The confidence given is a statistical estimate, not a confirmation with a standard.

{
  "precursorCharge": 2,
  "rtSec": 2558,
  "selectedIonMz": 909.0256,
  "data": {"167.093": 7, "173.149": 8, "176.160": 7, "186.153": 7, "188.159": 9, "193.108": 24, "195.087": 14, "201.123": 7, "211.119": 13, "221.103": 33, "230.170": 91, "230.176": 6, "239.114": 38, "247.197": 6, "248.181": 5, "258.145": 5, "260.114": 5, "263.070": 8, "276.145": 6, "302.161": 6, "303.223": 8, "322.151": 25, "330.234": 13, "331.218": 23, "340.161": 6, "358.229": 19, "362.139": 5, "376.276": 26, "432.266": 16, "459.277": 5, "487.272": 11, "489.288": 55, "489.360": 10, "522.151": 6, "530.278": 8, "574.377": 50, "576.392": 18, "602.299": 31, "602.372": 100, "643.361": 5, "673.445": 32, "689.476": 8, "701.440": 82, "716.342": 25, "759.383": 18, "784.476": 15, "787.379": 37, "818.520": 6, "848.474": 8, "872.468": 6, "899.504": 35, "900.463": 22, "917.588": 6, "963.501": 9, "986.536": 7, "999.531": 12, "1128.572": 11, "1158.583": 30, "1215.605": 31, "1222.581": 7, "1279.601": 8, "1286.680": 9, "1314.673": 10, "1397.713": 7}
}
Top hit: [TMT6plex]-QEDNAIVEISLK[TMT6plex] [confident]
Modifications: a TMT 6/10/11-plex tag on the N-terminus and a TMT 6/10/11-plex tag on K12 | Elemental formula: C74[13C]8H139N17[15N]2O26 | Calculated mass: 1816.0348 Da | Error: +1.0 ppm | Matched intensity: 32% | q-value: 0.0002
Annotated peaks:
ion	m/z
tag ion	230.170
a1	330.234
b1	358.229
y1	376.276
a2	459.277
b2	487.272
y2	489.360
y3	576.392
b3	602.299
y4	689.476
b4	716.342
a5	759.383
b5	787.379
y5	818.520
a6	872.468
b6	900.463
y6	917.588
b7	999.531
b8	1128.572

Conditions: The sample material stems from Rattus norvegicus. Recorded for this sample: material: whole brain. The proteins had been digested by trypsin. For these measurements the instrument was Orbitrap Fusion and fragmentation was done by HCD.